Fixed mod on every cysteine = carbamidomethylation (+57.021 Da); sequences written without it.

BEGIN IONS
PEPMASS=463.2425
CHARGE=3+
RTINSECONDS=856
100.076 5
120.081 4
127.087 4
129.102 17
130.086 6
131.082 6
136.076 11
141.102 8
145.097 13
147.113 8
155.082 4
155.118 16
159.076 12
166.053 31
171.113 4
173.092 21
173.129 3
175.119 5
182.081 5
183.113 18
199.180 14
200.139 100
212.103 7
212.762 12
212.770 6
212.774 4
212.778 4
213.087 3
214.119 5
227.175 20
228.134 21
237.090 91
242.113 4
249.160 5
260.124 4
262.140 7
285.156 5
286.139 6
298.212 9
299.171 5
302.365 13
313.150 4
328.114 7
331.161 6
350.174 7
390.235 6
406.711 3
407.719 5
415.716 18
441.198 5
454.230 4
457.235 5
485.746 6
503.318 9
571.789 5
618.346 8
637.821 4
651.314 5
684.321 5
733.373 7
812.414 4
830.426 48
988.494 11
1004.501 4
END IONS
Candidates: {"NIATGTPDDLKDK": 0.99}
Elemental formula: C58H98N16O23
Theoretical neutral mass: 1386.6991 Da
Bonds covered: 10 of 12
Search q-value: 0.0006
Order not shown by the fragments: N1-I2, G5-T6
Peak assignments: 129.102: y1-H2O+, 130.086: y1-NH3+, 147.113: y1+, 200.139: a2+, 228.134: b2+, 242.113: int. TGT-H2O, 260.124: int. TGT, 262.140: y2+, 299.171: b3+, 328.114: int. PDD, 331.161: int. ATGT, 390.235: y3+, 406.711: y7-H2O++, 415.716: y7++, 441.198: int. PDDL, 485.746: y9-H2O++, 503.318: y4+, 571.789: y11-H2O++, 618.346: y5+, 684.321: int. PDDLKD, 733.373: y6+, 812.414: y7-H2O+, 830.426: y7+, 988.494: y9+

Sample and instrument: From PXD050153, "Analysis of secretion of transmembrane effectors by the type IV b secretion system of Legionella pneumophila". Organism of origin: Legionella pneumophila. Digestion: trypsin. These are HCD spectra acquired on Q Exactive.